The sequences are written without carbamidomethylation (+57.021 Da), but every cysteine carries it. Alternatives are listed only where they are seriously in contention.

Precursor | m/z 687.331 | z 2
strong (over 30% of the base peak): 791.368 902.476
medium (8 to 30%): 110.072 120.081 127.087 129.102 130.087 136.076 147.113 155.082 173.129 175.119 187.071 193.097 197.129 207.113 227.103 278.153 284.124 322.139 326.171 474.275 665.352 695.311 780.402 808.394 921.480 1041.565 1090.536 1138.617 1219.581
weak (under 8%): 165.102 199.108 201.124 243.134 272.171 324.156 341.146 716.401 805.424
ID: GPEGMPSLAEMVR (prob. 0.99)
Theoretical neutral mass: 1372.6479 Da; Share of listed intensity explained: 35%; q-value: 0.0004; Order not fixed by the main ion series: G1-P2, S7-V12
Fragment annotation:
127.087,a2
155.082,b2
175.119,y1
284.124,b3
341.146,b4
805.424,y7
902.476,y8
1090.536,y10
1219.581,y11

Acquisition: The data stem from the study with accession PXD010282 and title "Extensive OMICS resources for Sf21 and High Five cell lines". Species in the dataset: Spodoptera frugiperda and Trichoplusia ni. Recorded for this sample: strain: Sf21; material: cells; extract: tryptic peptides, high pH reversed-phase prefractionated; method: MaxQuant Andromeda peak list, HCD FTMS. Cleaved with trypsin. Where isotope peaks gave a fragment's charge, it was converted to its singly charged m/z.